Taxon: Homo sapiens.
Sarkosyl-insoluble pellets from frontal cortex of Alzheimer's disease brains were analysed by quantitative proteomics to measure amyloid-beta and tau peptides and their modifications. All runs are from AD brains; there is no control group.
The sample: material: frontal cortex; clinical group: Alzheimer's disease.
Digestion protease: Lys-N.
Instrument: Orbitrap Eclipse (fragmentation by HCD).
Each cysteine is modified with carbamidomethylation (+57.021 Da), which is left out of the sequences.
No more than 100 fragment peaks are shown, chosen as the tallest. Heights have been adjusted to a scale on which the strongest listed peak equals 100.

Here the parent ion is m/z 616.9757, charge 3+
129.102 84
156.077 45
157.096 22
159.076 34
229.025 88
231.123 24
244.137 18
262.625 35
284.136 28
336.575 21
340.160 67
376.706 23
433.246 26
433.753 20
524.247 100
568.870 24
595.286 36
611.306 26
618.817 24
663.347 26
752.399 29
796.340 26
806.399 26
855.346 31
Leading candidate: KPRPSADLTNSSAPSPSH
Confidence: good
Close rivals: none
Elemental formula: C77H125N25O28; Monoisotopic mass: 1847.9126 Da; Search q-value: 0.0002; Source protein: Serine/threonine-protein kinase MARK2 (MARK2, Q7KZI7); Measured neutral mass: 1847.905 Da
Peak assignments: y1 = 156.077 | y3 = 340.160 | y5 = 524.247 | y5²⁺ = 262.625 | y6 = 595.286 | b7 = 752.399 | b7²⁺ = 376.706 | b8²⁺ = 433.246 | b13²⁺ = 663.347 | b12-H2O²⁺ = 618.817 | parent-NH3³⁺ = 611.306 | SA internal = 159.076